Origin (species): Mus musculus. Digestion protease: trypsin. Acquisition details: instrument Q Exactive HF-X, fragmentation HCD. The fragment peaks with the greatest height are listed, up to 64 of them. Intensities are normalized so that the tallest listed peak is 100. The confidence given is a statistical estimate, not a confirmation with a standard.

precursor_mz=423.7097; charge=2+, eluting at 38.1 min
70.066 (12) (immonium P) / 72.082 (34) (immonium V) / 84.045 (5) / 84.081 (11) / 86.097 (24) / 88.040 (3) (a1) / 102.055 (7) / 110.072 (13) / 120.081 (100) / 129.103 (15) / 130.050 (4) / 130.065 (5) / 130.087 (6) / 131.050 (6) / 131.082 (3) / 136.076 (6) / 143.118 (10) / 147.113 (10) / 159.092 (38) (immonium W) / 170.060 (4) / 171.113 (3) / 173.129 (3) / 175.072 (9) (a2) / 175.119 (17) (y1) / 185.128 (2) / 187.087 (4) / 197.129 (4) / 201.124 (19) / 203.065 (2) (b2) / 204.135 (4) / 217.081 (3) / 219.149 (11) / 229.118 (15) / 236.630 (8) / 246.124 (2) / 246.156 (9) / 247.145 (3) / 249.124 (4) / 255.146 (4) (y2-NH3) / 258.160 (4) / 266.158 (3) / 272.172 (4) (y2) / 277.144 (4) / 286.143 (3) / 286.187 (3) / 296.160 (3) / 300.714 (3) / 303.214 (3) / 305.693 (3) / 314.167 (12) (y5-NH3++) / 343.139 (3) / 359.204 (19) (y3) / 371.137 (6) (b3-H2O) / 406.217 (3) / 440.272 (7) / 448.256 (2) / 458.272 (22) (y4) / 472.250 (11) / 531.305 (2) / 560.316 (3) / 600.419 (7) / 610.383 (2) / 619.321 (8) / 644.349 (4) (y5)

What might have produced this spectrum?
DSWVSPR, probability 99%

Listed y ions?
y1, y2, y3, y4 and y5.

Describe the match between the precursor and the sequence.
Taking 423.7089 as the calculated m/z, the error equals +2.0 ppm.